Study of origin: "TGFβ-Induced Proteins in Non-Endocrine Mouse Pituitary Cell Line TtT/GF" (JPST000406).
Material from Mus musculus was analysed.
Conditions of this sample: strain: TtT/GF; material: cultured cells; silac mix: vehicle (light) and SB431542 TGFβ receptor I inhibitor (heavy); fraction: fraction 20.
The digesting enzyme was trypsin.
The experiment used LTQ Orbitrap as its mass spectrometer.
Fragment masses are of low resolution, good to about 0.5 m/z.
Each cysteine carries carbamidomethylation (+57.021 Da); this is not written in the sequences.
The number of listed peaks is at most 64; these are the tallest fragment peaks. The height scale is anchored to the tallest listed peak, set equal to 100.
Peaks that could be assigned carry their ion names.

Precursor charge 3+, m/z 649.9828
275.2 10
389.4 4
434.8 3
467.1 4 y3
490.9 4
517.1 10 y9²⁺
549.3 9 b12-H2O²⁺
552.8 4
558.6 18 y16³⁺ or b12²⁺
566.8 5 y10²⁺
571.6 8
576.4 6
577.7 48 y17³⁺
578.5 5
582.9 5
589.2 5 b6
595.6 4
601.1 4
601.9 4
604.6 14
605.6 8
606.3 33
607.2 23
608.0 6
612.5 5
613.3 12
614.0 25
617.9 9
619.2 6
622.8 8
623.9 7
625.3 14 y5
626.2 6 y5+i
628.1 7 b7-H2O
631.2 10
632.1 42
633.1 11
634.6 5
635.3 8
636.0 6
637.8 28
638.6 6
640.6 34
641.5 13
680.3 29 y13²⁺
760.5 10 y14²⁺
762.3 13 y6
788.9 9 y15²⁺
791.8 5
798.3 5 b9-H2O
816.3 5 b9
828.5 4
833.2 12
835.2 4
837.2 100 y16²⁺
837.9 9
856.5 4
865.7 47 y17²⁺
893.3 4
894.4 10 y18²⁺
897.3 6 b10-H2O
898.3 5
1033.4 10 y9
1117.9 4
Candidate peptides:
  CGGPGCGGLVTVAHSAWQK(+6.02) (99%)
Modifications: a heavy SILAC label on K19 | Molecular formula: C76[13C]6H128N26O25S2 | Calculated monoisotopic mass: 1946.9187 Da | Observed mass: 1946.927 Da